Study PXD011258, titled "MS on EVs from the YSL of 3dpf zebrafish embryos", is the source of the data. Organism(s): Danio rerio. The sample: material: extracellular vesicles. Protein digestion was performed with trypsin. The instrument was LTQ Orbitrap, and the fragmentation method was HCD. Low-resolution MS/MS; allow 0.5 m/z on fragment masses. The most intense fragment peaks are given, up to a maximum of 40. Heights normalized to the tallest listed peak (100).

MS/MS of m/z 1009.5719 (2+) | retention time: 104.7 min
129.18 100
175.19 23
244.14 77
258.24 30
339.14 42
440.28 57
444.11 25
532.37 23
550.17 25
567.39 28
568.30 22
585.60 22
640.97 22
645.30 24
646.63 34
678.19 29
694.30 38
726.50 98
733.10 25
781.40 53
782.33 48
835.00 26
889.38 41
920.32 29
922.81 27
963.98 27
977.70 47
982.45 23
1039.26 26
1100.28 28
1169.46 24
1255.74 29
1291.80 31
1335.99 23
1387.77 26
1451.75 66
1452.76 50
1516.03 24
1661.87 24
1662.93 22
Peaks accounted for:
* 129.18 = y1-H2O
* 244.14 = y2
* 339.14 = b3-H2O
* 440.28 = y4
* 550.17 = b5-NH3
* 567.39 = b5
* 678.19 = y12²⁺
* 726.50 = y13²⁺
* 1255.74 = y11
* 1451.75 = y13
* 1452.76 = y13 13C
* 1661.87 = y15
* 1662.93 = y15 13C
Interpretation: DLKPIPVVM(+15.99)LNLNDPVPK - 0.90
Mods: oxidation on M9 | Formula: C92H156N22O26S | Calculated mass: 2017.1282 Da | Explained intensity: 45% | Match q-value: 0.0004 | Protein match: Vitellogenin 3, phosvitinless isoform X1 (vtg3, A0AC58GPD5) | Residues: 304-321 | Neutral mass: 2017.129 Da | Order not fixed by the main ion series: D1-K3, P4-I5, V8-D14, P15-V16, P17-K18